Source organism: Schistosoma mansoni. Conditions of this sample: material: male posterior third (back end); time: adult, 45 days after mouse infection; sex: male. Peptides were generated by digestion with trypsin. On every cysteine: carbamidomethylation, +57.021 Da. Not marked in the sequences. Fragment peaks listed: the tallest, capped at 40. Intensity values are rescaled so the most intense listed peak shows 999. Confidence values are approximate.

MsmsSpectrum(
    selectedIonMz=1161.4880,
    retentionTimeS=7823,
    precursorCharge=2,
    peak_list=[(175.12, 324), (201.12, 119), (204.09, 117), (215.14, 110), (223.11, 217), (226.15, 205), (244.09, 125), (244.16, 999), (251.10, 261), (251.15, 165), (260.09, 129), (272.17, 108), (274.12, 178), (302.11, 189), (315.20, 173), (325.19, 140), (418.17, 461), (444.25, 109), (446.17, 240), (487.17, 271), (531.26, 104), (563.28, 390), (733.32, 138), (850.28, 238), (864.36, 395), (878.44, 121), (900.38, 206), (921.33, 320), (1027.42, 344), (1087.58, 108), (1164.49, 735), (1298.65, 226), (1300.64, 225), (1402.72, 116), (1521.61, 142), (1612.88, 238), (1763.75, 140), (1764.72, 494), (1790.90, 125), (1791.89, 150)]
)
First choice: GSDWLGDQDAIHYMCEEAPK (very high, 99%)
Modifications: only the fixed ones | Chemical formula: C99H144N26O35S2 | Theoretical neutral mass: 2320.9729 Da | Precursor error: -4.9 ppm | Intensity explained: 42% | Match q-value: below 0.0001 | Neutral mass: 2320.961 Da | Residues whose order the peaks leave open: G1-D3, G6-I11, C15-E16, P19-K20
Ions assigned:
226.15,y(2)-H2O
244.16,y(2)
260.09,b(3)
315.20,y(3)
418.17,a(4)
444.25,y(4)
446.17,b(4)
733.32,y(6)
864.36,y(7)
1027.42,y(8)
1164.49,y(9)
1763.75,y(15)